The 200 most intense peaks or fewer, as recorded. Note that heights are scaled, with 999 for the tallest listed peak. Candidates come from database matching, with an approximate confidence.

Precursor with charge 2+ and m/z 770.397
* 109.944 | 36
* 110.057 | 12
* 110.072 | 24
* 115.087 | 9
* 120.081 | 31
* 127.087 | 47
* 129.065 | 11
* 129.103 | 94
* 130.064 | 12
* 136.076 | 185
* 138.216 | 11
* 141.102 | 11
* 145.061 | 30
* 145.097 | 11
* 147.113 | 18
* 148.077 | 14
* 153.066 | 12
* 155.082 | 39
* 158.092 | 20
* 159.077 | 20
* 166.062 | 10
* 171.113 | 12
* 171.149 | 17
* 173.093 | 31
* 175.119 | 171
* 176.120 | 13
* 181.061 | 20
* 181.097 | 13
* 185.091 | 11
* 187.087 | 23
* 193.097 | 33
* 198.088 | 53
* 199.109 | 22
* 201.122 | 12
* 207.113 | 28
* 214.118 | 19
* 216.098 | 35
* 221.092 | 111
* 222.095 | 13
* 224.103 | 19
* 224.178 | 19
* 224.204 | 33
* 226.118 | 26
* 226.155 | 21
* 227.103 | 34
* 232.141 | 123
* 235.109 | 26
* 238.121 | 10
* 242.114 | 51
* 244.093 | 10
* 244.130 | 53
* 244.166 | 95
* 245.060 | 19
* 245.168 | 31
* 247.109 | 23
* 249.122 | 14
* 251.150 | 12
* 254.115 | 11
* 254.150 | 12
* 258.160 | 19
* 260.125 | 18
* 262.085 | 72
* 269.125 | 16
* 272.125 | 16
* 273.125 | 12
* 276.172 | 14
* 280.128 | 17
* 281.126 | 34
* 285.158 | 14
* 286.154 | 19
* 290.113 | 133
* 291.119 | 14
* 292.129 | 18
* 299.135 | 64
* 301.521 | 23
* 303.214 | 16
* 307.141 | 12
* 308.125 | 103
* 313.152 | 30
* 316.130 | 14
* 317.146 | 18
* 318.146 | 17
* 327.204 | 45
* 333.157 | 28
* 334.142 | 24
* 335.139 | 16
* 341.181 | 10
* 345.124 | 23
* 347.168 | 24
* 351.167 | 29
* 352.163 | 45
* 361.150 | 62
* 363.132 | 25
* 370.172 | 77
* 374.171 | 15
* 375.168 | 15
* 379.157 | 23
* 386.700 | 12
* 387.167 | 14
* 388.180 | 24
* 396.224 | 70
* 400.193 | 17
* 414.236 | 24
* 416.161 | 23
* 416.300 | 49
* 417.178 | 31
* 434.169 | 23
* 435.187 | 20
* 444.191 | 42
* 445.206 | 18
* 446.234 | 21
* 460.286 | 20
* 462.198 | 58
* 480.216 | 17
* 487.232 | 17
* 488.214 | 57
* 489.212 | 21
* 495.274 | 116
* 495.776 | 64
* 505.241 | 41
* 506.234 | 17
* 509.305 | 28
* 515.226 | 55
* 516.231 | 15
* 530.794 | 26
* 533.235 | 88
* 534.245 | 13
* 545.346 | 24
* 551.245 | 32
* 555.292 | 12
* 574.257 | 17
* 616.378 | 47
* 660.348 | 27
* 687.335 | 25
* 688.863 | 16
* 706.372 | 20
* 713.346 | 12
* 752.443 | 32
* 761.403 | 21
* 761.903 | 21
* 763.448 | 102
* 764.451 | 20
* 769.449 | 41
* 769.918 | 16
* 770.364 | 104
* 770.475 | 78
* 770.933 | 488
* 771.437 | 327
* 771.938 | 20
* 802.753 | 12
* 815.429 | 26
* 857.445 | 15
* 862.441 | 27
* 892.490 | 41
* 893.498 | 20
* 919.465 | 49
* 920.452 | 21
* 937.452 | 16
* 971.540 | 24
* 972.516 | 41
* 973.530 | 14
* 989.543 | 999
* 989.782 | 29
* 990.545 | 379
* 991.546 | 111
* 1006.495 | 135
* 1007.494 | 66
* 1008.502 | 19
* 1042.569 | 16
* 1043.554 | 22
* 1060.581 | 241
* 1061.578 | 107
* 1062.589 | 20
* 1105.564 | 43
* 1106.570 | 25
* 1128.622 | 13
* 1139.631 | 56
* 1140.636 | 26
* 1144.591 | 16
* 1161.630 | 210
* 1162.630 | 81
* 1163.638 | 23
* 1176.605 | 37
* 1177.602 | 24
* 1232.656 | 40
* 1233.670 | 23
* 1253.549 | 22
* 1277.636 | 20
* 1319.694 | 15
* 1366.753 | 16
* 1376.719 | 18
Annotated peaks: 175.119: y1, 303.214: y2, 416.300: y3, 545.346: y4, 616.378: y5, 763.448: y6, 892.490: y7, 989.543: y8, 495.274: y8++, 1060.581: y9, 530.794: y9++, 1161.630: y10, 1232.656: y11, 1319.694: y12, 660.348: y12++, 1376.719: y13, 688.863: y13++, 221.092: b2, 308.125: b3, 379.157: b4, 480.216: b5, 551.245: b6, 158.092: y1-NH3, 971.540: y8-H2O, 972.516: y8-NH3, 1042.569: y9-H2O, 1043.554: y9-NH3, 1144.591: y10-NH3, 290.113: b3-H2O, 361.150: b4-H2O, 462.198: b5-H2O, 533.235: b6-H2O, 193.097: a2, 280.128: a3, 351.167: a4, 145.061: GS internal, 145.097: AT-CO internal, 155.082: AT-H2O internal, 159.077: SA internal, 173.093: AT internal, 198.088: GSA-H2O internal, 199.109: PE-CO internal, 216.098: GSA internal, 226.118: ATA-H2O internal, 227.103: PE internal, 242.114: SAT-H2O internal, 244.130: ATA internal, 260.125: SAT internal, 317.146: GSAT internal, 341.181: ATAP internal, 374.171: PEF internal, 445.206: APEF internal, 687.335: PEFAEL internal, 120.081: Imm-F, 136.076: Imm-Y, 222.095: b2 isotope, 291.119: b3-H2O isotope, 495.776: y8++ isotope, 764.451: y6 isotope, 893.498: y7 isotope, 990.545: y8 isotope, 991.546: y8 2nd isotope, 1061.578: y9 isotope, 1062.589: y9 2nd isotope, 1162.630: y10 isotope, 1163.638: y10 2nd isotope, 1233.670: y11 isotope
Best hit: YGSATAPEFAELKR [confident, 99%]
Chemical formula: C69H106N18O22
Calculated monoisotopic mass: 1538.7729 Da
Share of listed intensity explained: 52%
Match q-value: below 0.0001
Order not shown by the fragments: none

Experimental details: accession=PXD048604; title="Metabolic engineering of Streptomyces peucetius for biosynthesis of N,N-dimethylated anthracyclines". Biological source: Streptomyces peucetius subsp. caesius. Digestion protease: trypsin. The instrument in this experiment was Q Exactive HF; ions were fragmented by HCD.